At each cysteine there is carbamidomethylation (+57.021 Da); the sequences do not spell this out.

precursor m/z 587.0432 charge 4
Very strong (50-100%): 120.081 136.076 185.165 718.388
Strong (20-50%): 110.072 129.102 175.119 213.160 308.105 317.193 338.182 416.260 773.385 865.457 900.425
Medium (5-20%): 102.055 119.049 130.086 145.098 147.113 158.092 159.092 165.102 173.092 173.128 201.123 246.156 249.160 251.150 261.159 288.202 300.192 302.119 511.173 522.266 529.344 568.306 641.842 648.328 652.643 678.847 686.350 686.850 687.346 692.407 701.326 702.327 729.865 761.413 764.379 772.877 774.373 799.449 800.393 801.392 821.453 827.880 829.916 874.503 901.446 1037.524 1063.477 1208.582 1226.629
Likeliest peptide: YLLHEEDYFGEKEYLVAAR
Match confidence: secure, 99%
PTMs: none
Molecular formula: C109H157N25O33
Precursor mass error: +2.6 ppm
Matched intensity: 39%
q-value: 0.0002
From protein: Dihydroxyacetone phosphate acyltransferase (Gnpat, P98192)
Location: 585-603
Organism: Mus musculus
Precursor neutral mass: 2344.144 Da
Residues whose order the peaks leave open: Y1-L3, H4-D7, G10-K12
Assigned peaks:
102.06,immonium E
110.07,immonium H
120.08,immonium F
136.08,immonium Y
158.09,y1-NH3
175.12,y1
246.16,y2
249.16,a2
317.19,y3
416.26,y4
529.34,y5
568.31,y10 2+
641.84,y11 2+
652.64,y16 3+
692.41,y6
821.45,y7
900.43,b7
1063.48,b8

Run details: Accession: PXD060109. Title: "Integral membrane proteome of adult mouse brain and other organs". The analysed material came from Mus musculus. The sample: genotype: wild type; material: intestine; extract: integral membrane fraction (carbonate-extracted); time: adult. The protein sample was treated with trypsin for digestion.